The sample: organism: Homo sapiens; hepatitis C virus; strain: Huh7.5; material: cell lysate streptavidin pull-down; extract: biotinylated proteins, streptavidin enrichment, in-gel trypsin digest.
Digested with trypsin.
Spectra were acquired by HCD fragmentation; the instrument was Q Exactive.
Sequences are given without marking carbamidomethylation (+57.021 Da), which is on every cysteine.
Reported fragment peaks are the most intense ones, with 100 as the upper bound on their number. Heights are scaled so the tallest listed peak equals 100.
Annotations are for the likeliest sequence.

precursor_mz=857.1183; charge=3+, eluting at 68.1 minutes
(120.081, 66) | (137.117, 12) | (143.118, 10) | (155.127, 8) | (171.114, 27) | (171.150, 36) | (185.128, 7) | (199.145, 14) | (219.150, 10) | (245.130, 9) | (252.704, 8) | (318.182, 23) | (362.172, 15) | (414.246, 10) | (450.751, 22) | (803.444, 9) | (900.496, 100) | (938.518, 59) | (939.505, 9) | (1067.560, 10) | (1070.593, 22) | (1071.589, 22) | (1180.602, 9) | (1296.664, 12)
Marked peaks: y1 at 155.13, y4 at 414.25, y7 at 803.44, y8 at 900.50, y8^2+ at 450.75, y10 at 1070.59, b2 at 199.15, y1-H2O at 137.12, a2 at 171.15, internal-LG-CO at 143.12, internal-LG at 171.11, internal-PF at 245.13, Imm-F at 120.08, y10 M+1 at 1071.59
Suggested sequence: VVDNTTAK(+8)EFADSLGIPFLETSAK(+8) (confidence 90%)
Calculated monoisotopic mass: 2568.3294 Da
Measured neutral mass: 2568.333 Da
Order taken from the database: D3-L14, G15-I16, F18-E20, T21-A23